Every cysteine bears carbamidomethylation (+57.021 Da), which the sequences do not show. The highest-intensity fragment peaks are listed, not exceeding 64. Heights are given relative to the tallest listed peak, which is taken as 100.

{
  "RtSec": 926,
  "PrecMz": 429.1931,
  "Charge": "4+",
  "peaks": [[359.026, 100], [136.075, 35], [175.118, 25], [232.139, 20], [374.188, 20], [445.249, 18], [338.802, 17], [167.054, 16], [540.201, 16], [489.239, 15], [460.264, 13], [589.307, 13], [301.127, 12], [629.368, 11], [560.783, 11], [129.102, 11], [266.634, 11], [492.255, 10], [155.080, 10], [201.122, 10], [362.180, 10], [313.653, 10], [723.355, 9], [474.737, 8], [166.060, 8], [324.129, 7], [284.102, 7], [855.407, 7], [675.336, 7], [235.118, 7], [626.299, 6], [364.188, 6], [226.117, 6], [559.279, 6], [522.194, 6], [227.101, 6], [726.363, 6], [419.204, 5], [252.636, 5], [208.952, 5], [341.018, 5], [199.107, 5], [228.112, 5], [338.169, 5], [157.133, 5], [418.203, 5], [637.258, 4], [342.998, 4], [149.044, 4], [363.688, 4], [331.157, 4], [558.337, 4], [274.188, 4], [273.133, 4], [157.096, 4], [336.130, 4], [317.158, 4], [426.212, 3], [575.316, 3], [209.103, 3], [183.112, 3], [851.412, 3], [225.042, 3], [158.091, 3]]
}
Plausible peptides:
#1 TDHADPEPGAPHAADGR [near certain]
Modifications: none | Molecular formula: C70H104N24O27 | Calculated monoisotopic mass: 1712.7503 Da | Intensity explained: 26% | Bonds covered: 10 of 16 | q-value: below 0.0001 | Species: Nitrospira moscoviensis | Stretches of unproven order: T1-D5, G9-A10, A14-D15
Ion assignments: 175.118 (y1), 232.139 (y2), 418.203 (y4), 489.239 (y5), 626.299 (y6), 313.653 (y6²⁺), 723.355 (y7), 362.180 (y7²⁺), 851.412 (y9), 426.212 (y9²⁺), 474.737 (y10²⁺), 540.201 (b5), 637.258 (b6), 158.091 (y1-NH3), 336.130 (b3-H2O), 522.194 (b5-H2O), 226.117 (internal PGA), 324.129 (internal DHA)
Probable second peptide in the scan: YHKEHEWVR (3+), giving 274.188 (y2), 301.127 (b2), 460.264 (y3), 589.307 (y4), 726.363 (y5), 855.407 (y6)

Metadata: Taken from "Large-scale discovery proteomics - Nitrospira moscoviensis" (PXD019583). Species: Nitrospira moscoviensis. Sample conditions: run type: fraction series; strain: M-1; genome: NZ_CP011801.1; material: cells; medium: NOB mineral salts medium with nitrite; setting: membrane bioreactor, steady state; extract: soluble protein fraction, high pH reversed-phase fractionated; fraction: high pH fraction 8. Protease used: trypsin. Acquisition instrument: Q Exactive.